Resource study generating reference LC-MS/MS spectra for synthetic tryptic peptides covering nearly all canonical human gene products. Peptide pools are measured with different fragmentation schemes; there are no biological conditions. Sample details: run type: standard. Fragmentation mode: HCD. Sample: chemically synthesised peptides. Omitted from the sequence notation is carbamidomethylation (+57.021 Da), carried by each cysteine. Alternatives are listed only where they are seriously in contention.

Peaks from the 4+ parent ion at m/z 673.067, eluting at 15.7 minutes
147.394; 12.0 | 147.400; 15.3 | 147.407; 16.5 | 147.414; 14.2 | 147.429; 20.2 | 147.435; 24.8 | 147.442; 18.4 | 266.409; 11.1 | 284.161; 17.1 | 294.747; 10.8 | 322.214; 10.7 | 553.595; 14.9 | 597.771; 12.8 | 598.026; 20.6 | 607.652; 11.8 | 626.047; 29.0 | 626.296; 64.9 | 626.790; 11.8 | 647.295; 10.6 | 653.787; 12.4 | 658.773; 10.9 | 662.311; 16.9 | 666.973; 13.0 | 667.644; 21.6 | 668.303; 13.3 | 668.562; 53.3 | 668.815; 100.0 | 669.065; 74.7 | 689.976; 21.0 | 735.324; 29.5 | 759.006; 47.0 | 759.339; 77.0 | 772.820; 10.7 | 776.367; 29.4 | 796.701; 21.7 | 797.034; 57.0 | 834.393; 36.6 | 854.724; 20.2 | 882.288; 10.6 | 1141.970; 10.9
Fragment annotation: 772.82 -> y13 2+, 735.32 -> y18 3+, 759.01 -> y19 3+, 796.70 -> y20 3+, 597.77 -> y20 4+, 834.39 -> y21 3+, 626.05 -> y21 4+, 607.65 -> b16 3+, 284.16 -> b3-H2O, 668.56 -> prec-H2O 4+, 668.82 -> prec-NH3 4+, 598.03 -> y20 4+ 13C, 626.30 -> y21 4+ 13C, 669.07 -> prec-NH3 4+ 13C, 759.34 -> y19 3+ 13C, 797.03 -> y20 3+ 13C
Best candidate: STLIAHQRTHTGEKPYECSECGK (high)
Molecular formula: C111H177N35O39S2; Share of listed intensity explained: 64%; Bonds covered: 6 of 22; Neutral mass: 2688.239 Da; Residues the ladder does not order: S1-T2, H6-H10, T11-Y16, E17-K23